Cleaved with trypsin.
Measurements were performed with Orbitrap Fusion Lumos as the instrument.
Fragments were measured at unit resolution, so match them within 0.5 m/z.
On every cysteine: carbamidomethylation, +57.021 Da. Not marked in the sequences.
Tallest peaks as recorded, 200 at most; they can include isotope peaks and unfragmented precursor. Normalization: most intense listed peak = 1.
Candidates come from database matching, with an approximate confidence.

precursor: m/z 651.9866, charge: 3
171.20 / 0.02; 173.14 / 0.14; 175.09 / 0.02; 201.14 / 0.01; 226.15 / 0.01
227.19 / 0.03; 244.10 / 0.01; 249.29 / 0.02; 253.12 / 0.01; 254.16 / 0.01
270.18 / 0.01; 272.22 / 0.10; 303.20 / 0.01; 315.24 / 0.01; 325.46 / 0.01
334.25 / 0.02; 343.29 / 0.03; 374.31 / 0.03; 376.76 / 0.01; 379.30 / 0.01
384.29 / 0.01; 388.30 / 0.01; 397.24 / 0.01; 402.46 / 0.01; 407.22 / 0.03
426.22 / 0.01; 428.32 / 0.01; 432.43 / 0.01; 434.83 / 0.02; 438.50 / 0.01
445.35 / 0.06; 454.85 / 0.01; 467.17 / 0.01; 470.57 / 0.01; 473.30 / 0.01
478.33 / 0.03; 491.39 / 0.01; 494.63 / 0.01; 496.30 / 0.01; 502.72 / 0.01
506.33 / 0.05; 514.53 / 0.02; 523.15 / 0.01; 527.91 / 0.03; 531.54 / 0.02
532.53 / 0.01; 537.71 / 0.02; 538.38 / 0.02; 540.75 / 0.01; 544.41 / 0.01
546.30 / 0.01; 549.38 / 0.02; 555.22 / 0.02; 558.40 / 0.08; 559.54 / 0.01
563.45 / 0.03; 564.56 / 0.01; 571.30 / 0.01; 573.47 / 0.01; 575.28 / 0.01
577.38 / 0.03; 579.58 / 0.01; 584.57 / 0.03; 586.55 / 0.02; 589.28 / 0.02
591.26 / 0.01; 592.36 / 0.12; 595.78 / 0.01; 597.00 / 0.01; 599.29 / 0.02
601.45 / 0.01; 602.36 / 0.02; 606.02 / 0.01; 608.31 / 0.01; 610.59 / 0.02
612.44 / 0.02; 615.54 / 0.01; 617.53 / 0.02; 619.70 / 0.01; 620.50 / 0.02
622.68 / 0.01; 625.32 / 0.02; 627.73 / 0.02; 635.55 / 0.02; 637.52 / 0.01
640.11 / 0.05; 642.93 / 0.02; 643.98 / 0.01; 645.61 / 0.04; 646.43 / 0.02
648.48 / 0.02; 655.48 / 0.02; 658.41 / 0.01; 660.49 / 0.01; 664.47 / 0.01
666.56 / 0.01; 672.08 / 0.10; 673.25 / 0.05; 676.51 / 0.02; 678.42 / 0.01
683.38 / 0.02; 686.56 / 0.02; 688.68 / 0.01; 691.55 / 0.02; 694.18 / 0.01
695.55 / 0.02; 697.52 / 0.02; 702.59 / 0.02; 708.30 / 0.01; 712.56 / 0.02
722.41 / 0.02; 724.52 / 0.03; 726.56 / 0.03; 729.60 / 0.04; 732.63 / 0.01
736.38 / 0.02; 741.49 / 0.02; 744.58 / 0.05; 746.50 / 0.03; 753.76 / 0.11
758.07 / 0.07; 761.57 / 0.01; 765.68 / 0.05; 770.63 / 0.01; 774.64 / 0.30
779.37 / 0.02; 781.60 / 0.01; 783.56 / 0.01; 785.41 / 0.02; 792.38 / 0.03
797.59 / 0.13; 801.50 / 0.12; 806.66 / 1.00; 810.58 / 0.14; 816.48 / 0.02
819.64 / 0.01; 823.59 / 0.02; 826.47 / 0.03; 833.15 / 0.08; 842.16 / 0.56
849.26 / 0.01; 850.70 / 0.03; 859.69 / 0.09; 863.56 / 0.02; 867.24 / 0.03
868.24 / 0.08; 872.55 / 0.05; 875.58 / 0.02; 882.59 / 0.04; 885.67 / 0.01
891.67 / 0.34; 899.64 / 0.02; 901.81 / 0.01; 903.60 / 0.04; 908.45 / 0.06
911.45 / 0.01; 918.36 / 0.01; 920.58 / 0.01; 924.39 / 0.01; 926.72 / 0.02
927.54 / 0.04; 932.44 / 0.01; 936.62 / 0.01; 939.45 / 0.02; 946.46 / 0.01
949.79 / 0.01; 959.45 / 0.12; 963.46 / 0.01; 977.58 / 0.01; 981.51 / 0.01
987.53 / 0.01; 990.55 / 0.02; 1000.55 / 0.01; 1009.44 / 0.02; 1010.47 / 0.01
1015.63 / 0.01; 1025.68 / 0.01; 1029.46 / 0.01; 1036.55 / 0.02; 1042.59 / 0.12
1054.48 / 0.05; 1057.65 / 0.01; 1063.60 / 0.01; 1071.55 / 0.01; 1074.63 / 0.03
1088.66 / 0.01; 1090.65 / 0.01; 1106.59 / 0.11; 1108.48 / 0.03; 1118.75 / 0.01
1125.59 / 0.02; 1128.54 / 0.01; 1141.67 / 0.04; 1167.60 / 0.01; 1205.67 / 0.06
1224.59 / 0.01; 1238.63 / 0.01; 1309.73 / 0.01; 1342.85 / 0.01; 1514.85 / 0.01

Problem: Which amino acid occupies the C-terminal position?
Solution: Residue: arginine (R).

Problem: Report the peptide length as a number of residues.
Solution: 21 residues.

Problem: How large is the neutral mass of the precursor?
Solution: Neutral mass: 1952.938 Da; formula: (m/z − 1.00728) × 3.

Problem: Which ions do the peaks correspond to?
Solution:
* 374.31 = y4
* 445.35 = y5
* 558.40 = y6
* 744.58 = y8
* 801.50 = y9
* 872.55 = y10
* 959.45 = y11
* 1106.59 = y12
* 1205.67 = y13
* 672.08 = y14++
* 729.60 = y15++
* 758.07 = y16++
* 806.66 = y17++
* 842.16 = y18++
* 891.67 = y19++
* 173.14 = b2
* 272.22 = b3
* 343.29 = b4
* 577.38 = b12++
* 826.47 = b18++
* 797.59 = y17-H2O++
* 746.50 = b16-H2O++
* 559.54 = y6 M+1

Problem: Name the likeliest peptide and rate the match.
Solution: TAVAPGDHVM(ox)SAGADIAAGAR
Conf.: 99%
Not ruled out: none

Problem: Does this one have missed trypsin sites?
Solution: Zero.